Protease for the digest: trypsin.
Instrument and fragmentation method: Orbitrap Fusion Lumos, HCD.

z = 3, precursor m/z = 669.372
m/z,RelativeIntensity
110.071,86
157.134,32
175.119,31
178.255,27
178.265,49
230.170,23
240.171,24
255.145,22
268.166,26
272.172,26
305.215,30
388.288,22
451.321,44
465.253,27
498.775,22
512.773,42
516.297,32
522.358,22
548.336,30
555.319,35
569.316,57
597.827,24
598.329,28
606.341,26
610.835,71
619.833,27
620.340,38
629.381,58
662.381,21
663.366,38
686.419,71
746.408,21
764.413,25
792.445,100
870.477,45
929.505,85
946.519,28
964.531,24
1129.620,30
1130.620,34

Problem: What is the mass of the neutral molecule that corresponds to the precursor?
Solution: Computed: 2005.094 Da. Method: (m/z − 1.00728) × 3.

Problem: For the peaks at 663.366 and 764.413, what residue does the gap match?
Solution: A residue mass of 101.048, that of threonine (T), matches the observed gap of 101.047.

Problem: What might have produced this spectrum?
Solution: DK[TMTpro]DTLSIHYLMLPR - high, 99%

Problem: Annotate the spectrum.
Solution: 175.119 y1 +R, 272.172 y2 +P, 516.297 y4 +ML, 629.381 y5 +L, 792.445 y6 +Y, 929.505 y7 +H, 465.253 y7^2+, 1129.620 y9 +SI, 548.336 b2 +DK[TMTpro], 663.366 b3 +D, 764.413 b4 +T, 964.531 b6 +LS, 255.145 y2-NH3, 746.408 b4-H2O, 946.519 b6-H2O, 110.071 imm. H, 305.215 whole tag, 1130.620 y9 M+1

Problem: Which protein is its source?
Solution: Isoleucine--tRNA ligase, cytoplasmic (Iars1, Q8BU30), residues 795 to 808.

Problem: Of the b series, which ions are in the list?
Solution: b2, b3, b4 and b6.